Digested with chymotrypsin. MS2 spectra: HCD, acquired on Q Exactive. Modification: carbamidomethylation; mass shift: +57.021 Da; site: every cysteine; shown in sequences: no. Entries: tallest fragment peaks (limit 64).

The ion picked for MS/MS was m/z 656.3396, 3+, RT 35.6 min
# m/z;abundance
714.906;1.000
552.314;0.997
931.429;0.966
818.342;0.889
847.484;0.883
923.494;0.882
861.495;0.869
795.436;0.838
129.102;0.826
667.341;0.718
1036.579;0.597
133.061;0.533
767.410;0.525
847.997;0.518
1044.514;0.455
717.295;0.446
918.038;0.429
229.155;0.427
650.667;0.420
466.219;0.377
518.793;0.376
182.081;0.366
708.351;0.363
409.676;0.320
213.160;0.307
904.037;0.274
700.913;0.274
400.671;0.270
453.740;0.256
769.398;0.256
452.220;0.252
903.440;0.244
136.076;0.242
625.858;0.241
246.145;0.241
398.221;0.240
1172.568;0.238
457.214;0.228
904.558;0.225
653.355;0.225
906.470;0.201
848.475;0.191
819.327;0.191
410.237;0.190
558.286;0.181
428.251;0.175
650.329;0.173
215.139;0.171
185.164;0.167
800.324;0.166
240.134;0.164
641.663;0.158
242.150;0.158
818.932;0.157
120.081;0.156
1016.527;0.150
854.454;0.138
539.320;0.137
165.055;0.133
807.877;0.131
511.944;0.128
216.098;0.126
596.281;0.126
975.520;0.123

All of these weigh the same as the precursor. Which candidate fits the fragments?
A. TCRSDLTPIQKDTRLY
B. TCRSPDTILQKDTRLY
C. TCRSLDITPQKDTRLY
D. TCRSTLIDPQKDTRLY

B fits best. Matched b and y ions: 13 for A, 17 for B, 9 for C and 9 for D.

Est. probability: 99%
Fragment matches: {"immonium Y": 136.08, "y1": 182.08, "int. TI": 215.14, "int. LQ": 242.15, "y6^2+": 398.22, "b7-18^2+": 400.67, "b7^2+": 409.68, "y7-17^2+": 453.74, "b8-18^2+": 457.21, "b8^2+": 466.22, "y8^2+": 518.79, "y4": 552.31, "y10^2+": 625.86, "precursor-18^3+": 650.33, "precursor-17^3+": 650.67, "y5": 667.34, "b12^2+": 708.35, "b6": 717.30, "y6": 795.44, "b7": 818.34, "a8": 903.44, "y7-17": 906.47, "y7": 923.49, "b8": 931.43, "y8": 1036.58, "b9": 1044.51, "b10": 1172.57}